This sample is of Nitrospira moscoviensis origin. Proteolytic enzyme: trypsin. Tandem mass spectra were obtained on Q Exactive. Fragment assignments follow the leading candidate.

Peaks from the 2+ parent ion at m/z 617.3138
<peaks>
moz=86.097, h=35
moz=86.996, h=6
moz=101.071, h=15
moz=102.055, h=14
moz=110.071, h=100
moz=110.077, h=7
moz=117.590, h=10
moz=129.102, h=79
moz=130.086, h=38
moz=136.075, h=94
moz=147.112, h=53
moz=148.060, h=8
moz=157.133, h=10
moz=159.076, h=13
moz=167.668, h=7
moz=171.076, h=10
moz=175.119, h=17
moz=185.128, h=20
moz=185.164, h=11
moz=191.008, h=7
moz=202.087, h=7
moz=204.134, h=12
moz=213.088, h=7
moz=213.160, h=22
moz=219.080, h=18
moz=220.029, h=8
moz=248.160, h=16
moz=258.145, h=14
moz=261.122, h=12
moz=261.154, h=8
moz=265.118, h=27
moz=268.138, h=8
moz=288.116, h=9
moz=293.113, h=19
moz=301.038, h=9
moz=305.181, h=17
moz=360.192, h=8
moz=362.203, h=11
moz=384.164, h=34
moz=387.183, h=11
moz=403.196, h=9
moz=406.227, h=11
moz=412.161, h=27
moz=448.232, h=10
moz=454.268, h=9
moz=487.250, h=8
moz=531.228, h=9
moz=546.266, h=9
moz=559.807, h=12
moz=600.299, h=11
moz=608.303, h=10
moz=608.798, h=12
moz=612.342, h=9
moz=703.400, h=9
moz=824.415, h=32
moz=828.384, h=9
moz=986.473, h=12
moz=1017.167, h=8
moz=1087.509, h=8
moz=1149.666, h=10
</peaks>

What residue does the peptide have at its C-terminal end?
Lysine, written K.

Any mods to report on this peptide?
The answer is no.

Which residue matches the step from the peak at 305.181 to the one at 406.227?
The step is 101.046; threonine (T) has residue mass 101.048 and matches it.

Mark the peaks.
y1 at 147.112, y2 at 248.160, y3 at 305.181, y4 at 406.227, y7 at 703.400, y10++ at 559.807, b4 at 531.228, b9 at 986.473, b10 at 1087.509, y1-H2O at 129.102, y1-NH3 at 130.086, a2 at 219.080, prec-H2O++ at 608.303, prec-NH3++ at 608.798, imm L/I at 86.097, imm Q at 101.071

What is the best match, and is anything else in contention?
DMQRPSLTGTK
P(correct): 0.99

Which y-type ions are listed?
y1, y2, y3, y4, y7 and y10.

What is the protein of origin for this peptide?
Shikimate kinase (aroK, A0A0K2G759), residues 113 to 123.

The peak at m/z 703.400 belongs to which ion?
The annotation at m/z 703.400 is y7, which stands for the last 7 residues (PSLTGTK), charge 1+.

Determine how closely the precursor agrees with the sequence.
Since the calculated m/z is 617.3164, the error works out to -4.3 ppm.